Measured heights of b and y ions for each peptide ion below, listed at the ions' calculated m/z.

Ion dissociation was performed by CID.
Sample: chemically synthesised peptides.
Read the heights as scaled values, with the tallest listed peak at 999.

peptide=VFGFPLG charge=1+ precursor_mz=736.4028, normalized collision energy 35
247.144,30 b2
286.176,999 y3
304.166,110 b3
433.245,70 y4
451.234,180 b4
490.266,60 y5
548.287,130 b5
637.334,20 y6
661.371,380 b6

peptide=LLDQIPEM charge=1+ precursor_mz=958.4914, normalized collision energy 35
342.202,38 b3
376.154,114 y3
470.261,228 b4
489.238,51 y4
583.345,999 b5
617.296,13 y5
680.398,114 b6
732.323,38 y6
809.440,190 b7
845.407,63 y7

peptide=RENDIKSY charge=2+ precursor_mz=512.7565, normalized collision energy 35
182.081,110 y1
269.113,450 y2
286.151,20 b2
370.185,10 y6++
378.704,60 b6++
397.208,170 y3
400.194,100 b3
422.220,599 b7++
515.221,30 b4
628.305,759 b5
739.362,30 y6
756.400,999 b6

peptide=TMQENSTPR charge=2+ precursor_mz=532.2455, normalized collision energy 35
175.119,20 y1
233.095,180 b2
272.172,380 y2
361.154,80 b3
373.219,220 y3
416.201,809 y7++
460.251,160 y4
481.722,130 y8++
490.197,90 b4
574.294,200 y5
604.240,60 b5
691.272,80 b6
703.337,420 y6
792.319,110 b7
831.396,999 y7

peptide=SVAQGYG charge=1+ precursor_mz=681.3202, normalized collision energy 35
239.103,10 y2
258.145,30 b3
386.203,150 b4
424.183,170 y4
443.225,180 b5
495.220,390 y5
606.288,999 b6

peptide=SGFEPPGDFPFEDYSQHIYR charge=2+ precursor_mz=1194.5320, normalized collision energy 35
588.325,20 y4
787.326,40 b8
801.373,10 y12++
803.416,20 y6
887.397,20 y14++
934.394,50 b9
935.923,30 y15++
966.479,70 y7
984.450,999 y16++
1081.506,30 y8
1122.505,10 y18++
1210.549,10 y9
1422.585,10 b13
1454.670,110 y11
1601.738,120 y12
1870.839,20 y15
1967.892,20 y16

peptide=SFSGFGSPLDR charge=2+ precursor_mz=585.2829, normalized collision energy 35
175.119,20 y1
235.108,160 b2
290.146,30 y2
322.140,80 b3
379.161,40 b4
396.206,40 y7++
424.717,10 y8++
468.233,310 y9++
500.283,470 y4
526.230,230 b5
541.767,30 y10++
644.336,999 y6
670.283,110 b7
791.405,220 y7
848.426,280 y8
880.420,10 b9
935.458,619 y9
995.447,40 b10